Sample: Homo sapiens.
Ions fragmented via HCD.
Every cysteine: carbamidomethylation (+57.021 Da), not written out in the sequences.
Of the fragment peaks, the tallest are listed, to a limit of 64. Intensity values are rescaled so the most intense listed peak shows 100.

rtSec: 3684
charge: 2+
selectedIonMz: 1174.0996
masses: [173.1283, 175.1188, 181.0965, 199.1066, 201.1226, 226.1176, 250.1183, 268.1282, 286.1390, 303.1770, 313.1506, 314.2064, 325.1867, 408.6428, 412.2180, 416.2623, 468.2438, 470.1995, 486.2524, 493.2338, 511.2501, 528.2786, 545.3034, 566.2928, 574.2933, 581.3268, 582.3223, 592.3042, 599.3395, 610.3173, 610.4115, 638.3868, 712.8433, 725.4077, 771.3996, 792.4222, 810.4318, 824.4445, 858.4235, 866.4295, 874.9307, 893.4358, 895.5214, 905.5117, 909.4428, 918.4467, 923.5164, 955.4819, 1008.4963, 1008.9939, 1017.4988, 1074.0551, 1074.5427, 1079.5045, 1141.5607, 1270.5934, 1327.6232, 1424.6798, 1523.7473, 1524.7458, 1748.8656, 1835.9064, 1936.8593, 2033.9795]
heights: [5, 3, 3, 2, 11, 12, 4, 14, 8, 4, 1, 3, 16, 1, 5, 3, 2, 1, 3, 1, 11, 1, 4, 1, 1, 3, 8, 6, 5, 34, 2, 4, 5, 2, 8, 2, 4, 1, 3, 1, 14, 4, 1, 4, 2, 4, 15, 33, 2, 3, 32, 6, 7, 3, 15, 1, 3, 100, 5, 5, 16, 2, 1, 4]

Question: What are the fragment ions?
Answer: y1 +R (175.1188), y3 +GA (303.1770), y4 +L (416.2623), y5 +E (545.3034), y7 +PE (771.3996), y8 +S (858.4235), y9 +P (955.4819), y10 +W (1141.5607), y11 +E (1270.5934), y12 +G (1327.6232), y13 +P (1424.6798), y13^2 (712.8433), y14 +V (1523.7473), y16 +PQ (1748.8656), y16^2 (874.9307), y17 +S (1835.9064), y17^2 (918.4467), y19 +PT (2033.9795), y19^2 (1017.4988), b2 +SL (201.1226), b3 +I (314.2064), b6 +PTS (599.3395), b8 +PQ (824.4445), b9 +V (923.5164), y5-17 (528.2786), y16-17^2 (866.4295), y17-18^2 (909.4428), y19-18^2 (1008.4963), y19-17^2 (1008.9939), b6-18 (581.3268), b9-18 (905.5117), a2 (173.1283), a9 (895.5214), int. PT-18 (181.0965), int. PT (199.1066), int. PQ (226.1176), int. PTS-18 (268.1282), int. PTS (286.1390), int. SPQ (313.1506), int. PQV (325.1867), int. SPQV (412.2180), int. PGEW (470.1995), int. PTSPQ (511.2501), int. PTSPQV (610.3173), y14 isotope (1524.7458)

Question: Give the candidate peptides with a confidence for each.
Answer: SLIPTSPQVPGEWPSPEELGAR (99%)

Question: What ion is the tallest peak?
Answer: Assignment for m/z 1424.6798: y13, i.e. the last 13 residues (PGEWPSPEELGAR), charge 1+.